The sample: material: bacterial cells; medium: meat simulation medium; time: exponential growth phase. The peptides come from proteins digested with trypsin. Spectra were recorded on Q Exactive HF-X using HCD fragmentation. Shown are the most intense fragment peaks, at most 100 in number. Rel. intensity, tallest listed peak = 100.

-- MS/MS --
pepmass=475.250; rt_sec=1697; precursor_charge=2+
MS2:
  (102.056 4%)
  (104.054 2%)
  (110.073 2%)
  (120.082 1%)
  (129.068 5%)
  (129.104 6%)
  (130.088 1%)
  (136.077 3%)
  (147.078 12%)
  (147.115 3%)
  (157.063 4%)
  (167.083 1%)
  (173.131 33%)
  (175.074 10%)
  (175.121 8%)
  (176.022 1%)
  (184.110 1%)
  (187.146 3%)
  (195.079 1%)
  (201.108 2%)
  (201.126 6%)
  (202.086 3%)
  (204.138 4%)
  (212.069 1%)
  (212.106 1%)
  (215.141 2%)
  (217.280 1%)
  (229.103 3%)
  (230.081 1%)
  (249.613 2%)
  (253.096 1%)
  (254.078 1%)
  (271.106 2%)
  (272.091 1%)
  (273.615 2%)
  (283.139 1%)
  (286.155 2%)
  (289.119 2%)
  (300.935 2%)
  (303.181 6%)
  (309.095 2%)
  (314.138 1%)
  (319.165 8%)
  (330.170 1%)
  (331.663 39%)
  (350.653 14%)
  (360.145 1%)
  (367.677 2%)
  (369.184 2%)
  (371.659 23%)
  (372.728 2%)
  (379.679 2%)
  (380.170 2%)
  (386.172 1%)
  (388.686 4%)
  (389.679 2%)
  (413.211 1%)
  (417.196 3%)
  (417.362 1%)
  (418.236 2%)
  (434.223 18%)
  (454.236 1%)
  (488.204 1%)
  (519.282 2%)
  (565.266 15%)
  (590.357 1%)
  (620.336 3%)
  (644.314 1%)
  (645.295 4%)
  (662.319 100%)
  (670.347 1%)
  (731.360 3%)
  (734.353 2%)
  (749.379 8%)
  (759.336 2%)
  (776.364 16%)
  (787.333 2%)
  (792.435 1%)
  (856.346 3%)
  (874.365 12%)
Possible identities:
1. SIETTVN(deam)GK (95%)
Mods: deamidation on N7 | Theoretical neutral mass: 948.4764 Da | Explained intensity: 19% | Backbone bonds with an ion: 7 of 8 | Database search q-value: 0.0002 | Residues whose order the peaks leave open: S1-I2
Peak labels: 102.056 (imm. E), 129.104 (y1-H2O), 130.088 (y1-NH3), 147.115 (y1), 173.131 (a2), 201.108 (y4-NH3²⁺), 201.126 (b2), 204.138 (y2), 319.165 (y3), 330.170 (b3), 413.211 (b4-H2O), 418.236 (y4), 519.282 (y5), 620.336 (y6), 749.379 (y7)